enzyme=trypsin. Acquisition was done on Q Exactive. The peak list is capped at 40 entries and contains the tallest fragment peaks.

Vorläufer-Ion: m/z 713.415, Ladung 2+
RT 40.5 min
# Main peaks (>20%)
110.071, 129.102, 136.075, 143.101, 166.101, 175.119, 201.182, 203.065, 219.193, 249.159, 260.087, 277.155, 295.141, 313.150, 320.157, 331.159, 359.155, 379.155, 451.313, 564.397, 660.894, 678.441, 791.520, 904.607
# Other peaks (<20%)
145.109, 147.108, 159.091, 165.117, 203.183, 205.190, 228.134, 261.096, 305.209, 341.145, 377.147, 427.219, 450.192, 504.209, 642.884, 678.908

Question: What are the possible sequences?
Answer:
1. SDGVYIINLK(+304.21): firm, 99%

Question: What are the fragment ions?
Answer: imm(Y) 136.075; b2 203.065; internal IN 228.134; internal YI-CO 249.159; b3 260.087; internal YI 277.155; intact tag 305.209; internal GVY 320.157; a4 331.159; b4-H2O 341.145; b4 359.155; y1 451.313; b5-H2O 504.209; y2 564.397; y9-H2O^2 660.894; y3 678.441; y4 791.520; y5 904.607

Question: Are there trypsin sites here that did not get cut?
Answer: There are none.

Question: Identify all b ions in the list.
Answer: b2, b3 and b4.

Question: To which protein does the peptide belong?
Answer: Small ribosomal subunit protein uS2 (LAMR1, R4L845), residues 43 to 52.